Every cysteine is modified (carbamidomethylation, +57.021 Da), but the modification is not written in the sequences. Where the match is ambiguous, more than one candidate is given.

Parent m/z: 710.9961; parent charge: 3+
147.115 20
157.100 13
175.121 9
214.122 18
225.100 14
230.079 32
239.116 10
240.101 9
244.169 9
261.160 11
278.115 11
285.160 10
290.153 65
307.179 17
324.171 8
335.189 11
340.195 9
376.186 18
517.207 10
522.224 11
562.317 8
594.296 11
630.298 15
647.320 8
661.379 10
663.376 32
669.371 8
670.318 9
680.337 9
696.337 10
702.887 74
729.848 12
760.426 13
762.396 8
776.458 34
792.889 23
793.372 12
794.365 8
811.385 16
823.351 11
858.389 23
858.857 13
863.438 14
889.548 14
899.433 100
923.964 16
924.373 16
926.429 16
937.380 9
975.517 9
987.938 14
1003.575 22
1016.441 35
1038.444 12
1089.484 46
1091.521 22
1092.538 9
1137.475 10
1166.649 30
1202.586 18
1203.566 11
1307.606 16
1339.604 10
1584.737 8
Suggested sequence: VGGAMMGSTHIYDMSTVMSR [high, 99%]
Modifications: none
Chemical formula: C87H143N25O29S4
Share of listed intensity explained: 24%
Bond coverage: 13 of 19
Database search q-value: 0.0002
Protein match: Splicing factor 3B subunit 2 (SF3B2, Q13435)
Neutral mass: 2129.966 Da
Peptide ends: one end was not made by the enzyme
Residues the ladder does not order: G7-T9, S15-S19
Interpreted peaks: y1 (175.121); y6 (680.337); y7 (811.385); y8 (926.429); y9 (1089.484); y10 (1202.586); y11 (1339.604); y11++ (670.318); y14 (1584.737); y15++ (858.389); y18++ (987.938); y19++ (1016.441); b2 (157.100); b3 (214.122); b4 (285.160); y7-H2O (793.372); y7-NH3 (794.365)

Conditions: The specimen is from Homo sapiens. Conditions of this sample: strain: HK-2; material: cells. Protein cleavage by trypsin. MS instrument: Q Exactive | fragmentation: HCD.